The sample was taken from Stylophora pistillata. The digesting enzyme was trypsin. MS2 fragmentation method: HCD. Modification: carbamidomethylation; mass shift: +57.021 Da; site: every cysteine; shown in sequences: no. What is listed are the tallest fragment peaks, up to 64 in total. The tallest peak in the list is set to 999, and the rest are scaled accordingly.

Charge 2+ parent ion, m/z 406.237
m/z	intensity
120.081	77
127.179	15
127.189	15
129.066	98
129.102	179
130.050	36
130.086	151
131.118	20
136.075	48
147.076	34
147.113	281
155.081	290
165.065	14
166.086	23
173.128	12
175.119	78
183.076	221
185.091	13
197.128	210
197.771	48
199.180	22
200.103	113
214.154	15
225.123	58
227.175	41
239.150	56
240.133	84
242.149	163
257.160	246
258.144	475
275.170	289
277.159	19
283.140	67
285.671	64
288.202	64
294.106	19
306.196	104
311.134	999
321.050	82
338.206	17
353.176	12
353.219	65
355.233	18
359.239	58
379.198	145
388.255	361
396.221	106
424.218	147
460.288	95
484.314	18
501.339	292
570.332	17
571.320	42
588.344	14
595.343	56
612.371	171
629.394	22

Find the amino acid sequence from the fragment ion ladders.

Converting the precursor at m/z 406.237 (2+) to neutral mass gives 810.459 Da.

y series from the C-terminal end, starting value H2O + H+ (19.018):
y1 147.113: +128.095 = K
y2 275.170: +128.057 = Q
y3 388.255: +113.085 = L/I
y4 501.339: +113.084 = L/I
y5 629.394: +128.055 = Q
Subtracting the last y ion from MH+: 182.07 = a stretch that the mass alone does not identify

The b ions, taken from the N-terminus, build up from a proton (1.007):
b? 183.076: +182.069 = a stretch that the mass alone does not identify
b? 311.134: +128.058 = Q
b? 424.218: +113.084 = L/I
Gap from the last b ion to MH+ - H2O: 369.24 = a stretch that the mass alone does not identify

The steps fix (182.069 Da)QLLQK, where a mass stands for residues that they leave open. Read L as L or I.

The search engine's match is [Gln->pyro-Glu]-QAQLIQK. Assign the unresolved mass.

182.069 = [Gln->pyro-Glu]-QA (calculated 182.069)
Peptide mass: 810.460 Da (calculated).

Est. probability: 98%
Fragment ions: 129.102 -> y1-H2O | 130.086 -> y1-NH3 | 147.113 -> y1 | 155.081 -> a2 | 165.065 -> b2-H2O | 183.076 -> b2 | 199.180 -> internal LI-CO | 200.103 -> internal AQ | 214.154 -> internal QL-CO | 227.175 -> internal LI | 242.149 -> internal QL | 257.160 -> y2-H2O | 258.144 -> y2-NH3 | 275.170 -> y2 | 283.140 -> a3 | 294.106 -> b3-NH3 | 311.134 -> b3 | 355.233 -> internal QLI | 388.255 -> y3 | 396.221 -> a4 | 424.218 -> b4 | 484.314 -> y4-NH3 | 501.339 -> y4 | 612.371 -> y5-NH3 | 629.394 -> y5